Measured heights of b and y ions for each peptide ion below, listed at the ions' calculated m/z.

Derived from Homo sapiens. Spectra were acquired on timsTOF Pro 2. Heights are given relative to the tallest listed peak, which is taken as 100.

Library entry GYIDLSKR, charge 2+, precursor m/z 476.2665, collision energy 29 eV
334.176	71	b3
390.246	100	y3
503.330	23	y4
618.357	67	y5
731.441	65	y6

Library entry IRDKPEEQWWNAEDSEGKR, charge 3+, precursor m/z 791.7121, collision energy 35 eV
288.659	47	y5^2+
360.235	56	y3
385.219	22	b3
489.278	51	y4
498.759	19	b8^2+
503.233	77	y9^2+
513.314	39	b4
576.310	58	y5
591.799	80	b9^2+
596.273	43	y10^2+
684.838	21	b10^2+
689.313	48	y11^2+
691.337	100	y6
739.410	9	b6
741.860	44	b11^2+
753.342	46	y12^2+
777.378	24	b12^2+
817.863	55	y13^2+
820.380	37	y7
841.900	70	b13^2+
868.452	20	b7
891.417	24	y8
899.413	19	b14^2+
930.911	44	y15^2+
996.511	41	b8
1005.460	9	y9
1007.451	97	b16^2+
1052.472	34	y17^2+
1182.590	58	b9
1191.539	21	y10
1482.712	8	b11

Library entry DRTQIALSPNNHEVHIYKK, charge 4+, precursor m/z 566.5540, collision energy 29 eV
275.208	46	y2
307.666	49	b5^2+
344.711	99	y5^2+
373.183	27	b3
394.245	20	y6^2+
438.271	43	y3
501.242	100	b4
551.355	10	y4
584.317	58	y9^2+
614.326	10	b5
641.339	40	y10^2+
685.363	55	b6
688.414	21	y5
689.865	9	y11^2+
733.381	43	y12^2+
798.447	35	b7
825.442	35	y14^2+
856.927	41	b15^2+
885.479	52	b8
916.525	38	y7
1281.670	9	y10

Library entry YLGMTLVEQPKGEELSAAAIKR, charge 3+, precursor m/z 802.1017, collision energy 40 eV
303.214	11	y2
334.176	61	b3
415.266	23	y8^2+
465.217	46	b4
487.335	64	y4
558.372	37	y5
566.264	50	b5
629.409	25	y6
636.867	27	y12^2+
679.348	56	b6
685.394	100	y13^2+
716.441	78	y7
749.423	59	y14^2+
778.417	24	b7
813.944	41	y15^2+
829.525	23	y8
863.478	71	y16^2+
920.020	69	y17^2+
958.568	25	y9
970.544	46	y18^2+
1036.064	49	y19^2+
1064.575	88	y20^2+
1144.632	28	y11
1369.780	21	y13
1626.881	23	y15

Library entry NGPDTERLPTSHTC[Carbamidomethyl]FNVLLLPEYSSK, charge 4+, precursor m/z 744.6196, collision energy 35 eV
484.240	34	y4
703.837	66	b13^2+
710.336	80	y6
823.420	20	y7
914.408	97	b16^2+
963.942	44	b17^2+
1020.484	38	b18^2+
1077.026	100	b19^2+
1081.527	23	b10

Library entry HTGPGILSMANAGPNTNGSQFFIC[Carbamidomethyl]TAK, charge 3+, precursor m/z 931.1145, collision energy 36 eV
296.135	11	b3
319.198	16	y3
338.692	18	b7^2+
382.208	100	b8^2+
479.228	36	y4
483.247	26	b10^2+
507.758	11	y8^2+
563.294	13	b6
575.787	25	b12^2+
579.784	19	y10^2+
592.312	42	y5
604.298	43	b13^2+
636.806	20	y11^2+
676.378	46	b7
687.330	29	y12^2+
709.846	14	b15^2+
739.381	28	y6
760.370	29	b16^2+
763.410	38	b8
792.877	37	y14^2+
817.391	5	b17^2+
821.388	50	y15^2+
845.902	11	b18^2+
856.907	27	y16^2+
886.449	10	y7
894.450	24	b9
913.928	24	y17^2+
949.447	10	y18^2+
965.487	5	b10
1014.508	11	y8
1014.967	5	y19^2+
1026.981	29	b21^2+
1058.483	38	y20^2+
1079.530	17	b11
1101.540	5	y9
1115.025	5	y21^2+
1150.567	39	b12
1158.561	20	y10
1207.589	37	b13
1272.604	24	y11
1277.115	10	y25^2+
1373.652	10	y12
1418.685	6	b15
1487.695	13	y13
1519.732	12	b16
1584.748	19	y14

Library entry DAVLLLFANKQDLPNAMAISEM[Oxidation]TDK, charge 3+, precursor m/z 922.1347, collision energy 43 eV
286.140	53	b3
363.187	43	y3
399.224	100	b4
510.223	39	y4
512.308	91	b5
625.392	48	b6
662.300	92	y12^2+
664.864	50	b12^2+
721.406	54	b13^2+
726.297	49	y6
772.460	64	b7
839.382	83	y7
840.384	20	y15^2+
862.473	80	b16^2+
910.419	17	y8
957.540	21	b9
961.453	47	y17^2+
996.972	27	y18^2+
1041.459	15	y9
1070.506	48	y19^2+
1085.635	48	b10
1112.496	9	y10
1127.048	43	y20^2+
1183.590	48	y21^2+
1226.539	18	y11
1289.666	31	y23^2+
1323.592	22	y12
1328.721	12	b12
1441.805	28	b13

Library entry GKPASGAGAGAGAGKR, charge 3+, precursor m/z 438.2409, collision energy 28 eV
303.214	24	y2
408.228	55	y10^2+
488.294	36	y5
498.267	32	b6
564.299	100	y14^2+
616.353	40	y7
626.326	32	b8
744.411	33	y9
872.470	34	y11

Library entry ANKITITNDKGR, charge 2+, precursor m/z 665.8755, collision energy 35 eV
232.140	100	y2
360.235	32	y3
528.314	39	b5
690.353	13	y6
904.485	71	y8
1017.569	29	y9

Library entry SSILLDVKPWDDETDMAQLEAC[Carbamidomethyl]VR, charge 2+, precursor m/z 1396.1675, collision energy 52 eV
505.255	21	y4
514.324	69	b5
629.350	17	b6
634.298	100	y5
856.514	62	b8
1077.518	74	y9
1369.700	17	b12
1537.662	43	y13

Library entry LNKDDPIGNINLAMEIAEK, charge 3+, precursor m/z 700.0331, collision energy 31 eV
228.134	65	b2
342.172	63	b6^2+
347.193	28	y3
360.683	31	y6^2+
398.714	66	b7^2+
452.744	71	y8^2+
460.277	26	y4
471.256	14	b4
484.246	62	b9^2+
509.766	28	y9^2+
540.788	47	b10^2+
566.308	26	y10^2+
586.283	100	b5
589.319	27	y5
597.809	80	b11^2+
623.329	95	y11^2+
651.840	10	y12^2+
654.351	57	b12^2+
683.336	45	b6
689.870	26	b13^2+
720.360	76	y6
755.390	54	b14^2+
756.908	68	y14^2+
791.397	51	y7
796.420	27	b7
819.911	37	b15^2+
853.441	28	b8
904.481	23	y8
935.983	40	y17^2+
967.484	23	b9
993.004	23	y18^2+
1018.524	78	y9
1080.568	12	b10
1131.608	10	y10
1194.611	35	b11
1245.651	26	y11
1302.672	11	y12
1512.809	27	y14

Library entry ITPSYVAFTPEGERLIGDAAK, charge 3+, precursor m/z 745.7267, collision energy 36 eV
289.187	23	y3
461.235	45	y5
515.288	23	y10^2+
562.287	10	b5
579.809	26	y11^2+
628.336	100	y12^2+
678.859	90	y13^2+
687.404	10	y7
752.394	53	y14^2+
787.912	54	y15^2+
837.446	46	y16^2+
843.505	62	y8
918.978	44	y17^2+
962.494	59	y18^2+
980.509	40	b9
1011.021	54	y19^2+
1061.544	56	y20^2+
1255.664	23	y12
1356.712	21	y13
1503.780	43	y14
1574.817	13	y15

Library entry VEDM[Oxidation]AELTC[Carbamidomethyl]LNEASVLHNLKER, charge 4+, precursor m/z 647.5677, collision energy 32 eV
344.145	30	b3
432.257	40	y3
455.267	39	y7^2+
491.181	31	b4
504.801	26	y8^2+
545.341	28	y4
548.317	37	y9^2+
562.218	27	b5
583.836	49	y10^2+
648.357	41	y11^2+
659.383	100	y5
691.260	37	b6
705.378	53	y12^2+
761.920	48	y13^2+
796.442	46	y6
804.344	37	b7
841.936	17	y14^2+
892.460	8	y15^2+
909.526	7	y7
949.002	8	y16^2+
1008.595	32	y8
1065.423	10	b9
1095.627	7	y9
1122.559	35	y19^2+
1166.664	16	y10
1409.750	7	y12

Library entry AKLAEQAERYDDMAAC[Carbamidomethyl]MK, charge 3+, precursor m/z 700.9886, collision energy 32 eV
278.153	35	y2
313.223	68	b3
384.261	7	b4
438.184	41	y3
499.275	56	b9^2+
509.221	19	y4
513.303	47	b5
580.258	28	y5
580.807	40	b10^2+
630.762	40	y10^2+
638.320	40	b11^2+
641.362	6	b6
695.283	20	y11^2+
695.833	41	b12^2+
711.299	51	y6
730.802	47	y12^2+
794.831	42	y13^2+
826.326	19	y7
832.391	17	b15^2+
841.441	30	b8
859.353	22	y14^2+
894.871	78	y15^2+
951.413	100	y16^2+
1275.633	22	b11
1460.597	6	y12